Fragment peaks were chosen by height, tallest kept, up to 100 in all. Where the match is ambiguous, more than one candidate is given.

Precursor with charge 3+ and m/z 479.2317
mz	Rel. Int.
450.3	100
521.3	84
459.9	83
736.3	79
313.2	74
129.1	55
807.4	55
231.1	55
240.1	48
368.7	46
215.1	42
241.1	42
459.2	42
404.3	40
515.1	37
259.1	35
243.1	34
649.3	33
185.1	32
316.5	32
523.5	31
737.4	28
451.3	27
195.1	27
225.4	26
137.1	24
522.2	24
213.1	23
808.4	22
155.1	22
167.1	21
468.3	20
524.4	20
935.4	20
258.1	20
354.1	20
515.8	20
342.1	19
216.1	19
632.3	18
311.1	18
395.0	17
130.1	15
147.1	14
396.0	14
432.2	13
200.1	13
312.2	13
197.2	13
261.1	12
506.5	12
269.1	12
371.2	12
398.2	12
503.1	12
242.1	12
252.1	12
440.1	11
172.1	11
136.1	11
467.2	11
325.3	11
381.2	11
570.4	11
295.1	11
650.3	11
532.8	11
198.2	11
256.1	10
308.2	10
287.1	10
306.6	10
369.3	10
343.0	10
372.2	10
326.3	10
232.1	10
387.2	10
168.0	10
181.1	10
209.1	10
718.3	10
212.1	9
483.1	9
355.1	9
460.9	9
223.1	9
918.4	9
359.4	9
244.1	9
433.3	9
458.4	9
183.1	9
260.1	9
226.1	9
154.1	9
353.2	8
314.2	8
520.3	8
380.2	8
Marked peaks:
167.1 → y1-H2O
185.1 → y1
231.1 → a2
256.1 → y2
259.1 → b2
313.2 → y3
325.3 → y6++
354.1 → b3-H2O
368.7 → y7++
404.3 → y8++
432.2 → y4-H2O
450.3 → y4
451.3 → y4 isotope
458.4 → b8++
468.3 → y9++
521.3 → y5
522.2 → y5 isotope
532.8 → y10++
649.3 → y6
650.3 → y6 isotope
736.3 → y7
737.4 → y7 isotope
807.4 → y8
808.4 → y8 isotope
935.4 → y9
Candidates, best first: {"EELEQASQAHGAR[+10.0083]": 0.99}
PTMs: a heavy SILAC label on R13
Intensity explained: 41%
Source protein: Nuclear mitotic apparatus protein 1 (NUMA1, Q14980)
Position in protein: 483-495
Precursor neutral mass: 1434.673 Da
Residues whose order the peaks leave open: none

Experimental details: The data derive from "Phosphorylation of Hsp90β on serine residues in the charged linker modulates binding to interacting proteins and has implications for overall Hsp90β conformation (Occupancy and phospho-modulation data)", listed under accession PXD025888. The specimen is from Homo sapiens. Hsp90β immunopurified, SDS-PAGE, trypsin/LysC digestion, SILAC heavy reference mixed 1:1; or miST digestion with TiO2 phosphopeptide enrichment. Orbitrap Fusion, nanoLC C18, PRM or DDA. Run on Orbitrap Fusion. Low-resolution MS/MS; allow 0.5 m/z on fragment masses.